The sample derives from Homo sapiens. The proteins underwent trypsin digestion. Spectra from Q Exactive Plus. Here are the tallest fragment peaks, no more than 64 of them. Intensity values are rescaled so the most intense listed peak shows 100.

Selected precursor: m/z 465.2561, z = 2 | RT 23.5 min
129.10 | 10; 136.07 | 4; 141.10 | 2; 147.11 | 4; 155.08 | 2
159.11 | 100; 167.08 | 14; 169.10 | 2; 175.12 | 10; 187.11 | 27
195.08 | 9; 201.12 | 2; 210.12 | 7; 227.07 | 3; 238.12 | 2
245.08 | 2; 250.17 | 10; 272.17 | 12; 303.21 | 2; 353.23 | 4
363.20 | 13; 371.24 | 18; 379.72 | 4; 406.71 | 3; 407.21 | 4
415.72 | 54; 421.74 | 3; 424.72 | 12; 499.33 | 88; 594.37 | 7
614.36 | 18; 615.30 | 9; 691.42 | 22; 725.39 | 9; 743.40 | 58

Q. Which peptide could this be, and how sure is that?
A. SVEDPVRK (99%)

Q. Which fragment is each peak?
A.
  159.11 a2
  499.33 y4
  743.40 y6
  187.11 b2
  614.36 y5
  363.20 y6-H2O²⁺
  129.10 y1-H2O
  250.17 y4²⁺
  725.39 y6-H2O
  353.23 int(PVR)
  147.11 y1
  227.07 int(ED-H2O)
  421.74 y7²⁺
  303.21 y2
  245.08 int(ED)
  169.10 b2-H2O

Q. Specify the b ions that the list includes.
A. b2.